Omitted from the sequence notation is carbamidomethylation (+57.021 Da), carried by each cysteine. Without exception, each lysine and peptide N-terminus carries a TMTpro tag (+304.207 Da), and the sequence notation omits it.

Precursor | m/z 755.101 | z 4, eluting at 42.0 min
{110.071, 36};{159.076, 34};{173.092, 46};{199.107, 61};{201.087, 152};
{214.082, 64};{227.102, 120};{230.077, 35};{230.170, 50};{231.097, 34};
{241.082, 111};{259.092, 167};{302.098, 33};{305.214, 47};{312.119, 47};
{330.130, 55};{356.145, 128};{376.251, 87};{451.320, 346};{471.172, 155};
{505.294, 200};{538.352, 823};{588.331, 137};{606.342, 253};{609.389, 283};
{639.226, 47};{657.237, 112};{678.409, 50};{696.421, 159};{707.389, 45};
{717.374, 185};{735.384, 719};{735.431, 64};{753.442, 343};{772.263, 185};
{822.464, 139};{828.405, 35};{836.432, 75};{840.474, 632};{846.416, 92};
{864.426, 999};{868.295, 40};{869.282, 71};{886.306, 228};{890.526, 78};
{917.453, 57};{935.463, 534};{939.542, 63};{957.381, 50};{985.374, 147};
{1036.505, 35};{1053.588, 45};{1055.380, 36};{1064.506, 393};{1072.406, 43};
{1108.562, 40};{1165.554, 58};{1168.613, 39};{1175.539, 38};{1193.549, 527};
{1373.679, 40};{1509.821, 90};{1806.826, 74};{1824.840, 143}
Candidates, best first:
1. AETEEAEEPEEDGEDNVSGSASK (99%)
Elemental formula: C110[13C]14H195N27[15N]4O55
Monoisotopic mass: 3016.3766 Da
Bonds covered: 17 of 22
Protein match: Microtubule-associated protein 1B (Map1b, P15205)
Position in protein: 939-961
Assigned peaks: [(159.076, "internal SA"), (173.092, "internal EA-28"), (199.107, "internal EP-28"), (201.087, "internal EA"), (227.102, "internal EP"), (230.077, "internal DN"), (231.097, "internal ET"), (241.082, "internal EE-18"), (259.092, "internal EE"), (302.098, "internal EDG"), (305.214, "whole tag"), (312.119, "internal EEA-18"), (330.130, "internal EEA"), (356.145, "internal EEP"), (376.251, "b1"), (451.320, "y1"), (471.172, "internal PEED"), (505.294, "b2"), (538.352, "y2"), (588.331, "b3-18"), (606.342, "b3"), (609.389, "y3"), (657.237, "internal PEEDGE"), (678.409, "y4-18"), (696.421, "y4"), (707.389, "a4"), (717.374, "b4-18"), (735.384, "b4"), (735.431, "y5-18"), (753.442, "y5"), (822.464, "y6-18"), (836.432, "a5"), (840.474, "y6"), (846.416, "b5-18"), (864.426, "b5"), (917.453, "b6-18"), (935.463, "b6"), (939.542, "y7"), (1036.505, "a7"), (1053.588, "y8"), (1064.506, "b7"), (1165.554, "a8"), (1168.613, "y9"), (1175.539, "b8-18"), (1193.549, "b8"), (1806.826, "y15-18"), (1824.840, "y15")]

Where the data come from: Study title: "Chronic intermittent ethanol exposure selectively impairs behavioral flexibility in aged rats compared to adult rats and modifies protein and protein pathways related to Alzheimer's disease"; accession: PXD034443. Derived from Rattus norvegicus. Sample details: material: hippocampus; time: young adult (8 weeks old at start); tmt mix: ethanol gavage and water gavage rats; fraction: 20. Cleavage enzyme: trypsin. The measurements were made on Q Exactive HF.